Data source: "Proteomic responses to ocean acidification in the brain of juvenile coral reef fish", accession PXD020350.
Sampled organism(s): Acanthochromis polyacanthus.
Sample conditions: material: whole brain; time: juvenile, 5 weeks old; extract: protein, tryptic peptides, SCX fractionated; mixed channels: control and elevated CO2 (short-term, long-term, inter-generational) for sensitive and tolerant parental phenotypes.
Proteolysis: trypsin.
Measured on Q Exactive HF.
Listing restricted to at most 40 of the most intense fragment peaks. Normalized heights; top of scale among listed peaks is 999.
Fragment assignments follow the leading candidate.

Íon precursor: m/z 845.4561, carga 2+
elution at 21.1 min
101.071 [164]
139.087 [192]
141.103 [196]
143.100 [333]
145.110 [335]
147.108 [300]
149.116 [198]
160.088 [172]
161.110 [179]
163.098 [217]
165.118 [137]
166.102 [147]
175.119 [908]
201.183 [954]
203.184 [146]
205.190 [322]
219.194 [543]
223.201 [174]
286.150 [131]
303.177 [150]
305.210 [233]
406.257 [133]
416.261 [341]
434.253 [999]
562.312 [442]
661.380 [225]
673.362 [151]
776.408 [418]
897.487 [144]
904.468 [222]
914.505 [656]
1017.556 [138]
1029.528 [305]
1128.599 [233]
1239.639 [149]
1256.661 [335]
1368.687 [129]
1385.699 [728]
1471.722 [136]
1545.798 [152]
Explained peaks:
y1: 175.119
y2: 303.177
y3: 416.261
y5: 673.362
y7: 914.505
y8: 1029.528
y9: 1128.599
y10: 1256.661
b1: 434.253
b2: 562.312
b3: 661.380
b4: 776.408
b5: 904.468
b6: 1017.556
y2-NH3: 286.150
y7-NH3: 897.487
y10-NH3: 1239.639
a1: 406.257
immonium Q: 101.071
intact tag: 305.210
Candidate: [+304.2054]-EQVDQLQELQR
Reliability: very high, 99%
Also possible: nothing close
Modifications: an iTRAQ 8-plex tag on the N-terminus; Elemental formula: C64[13C]7H120N21[15N]O25; Theoretical neutral mass: 1688.9000 Da; Error: -1.4 ppm; Share of listed intensity explained: 53%; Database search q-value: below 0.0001; Measured neutral mass: 1688.898 Da; Order not fixed by the main ion series: Q7-E8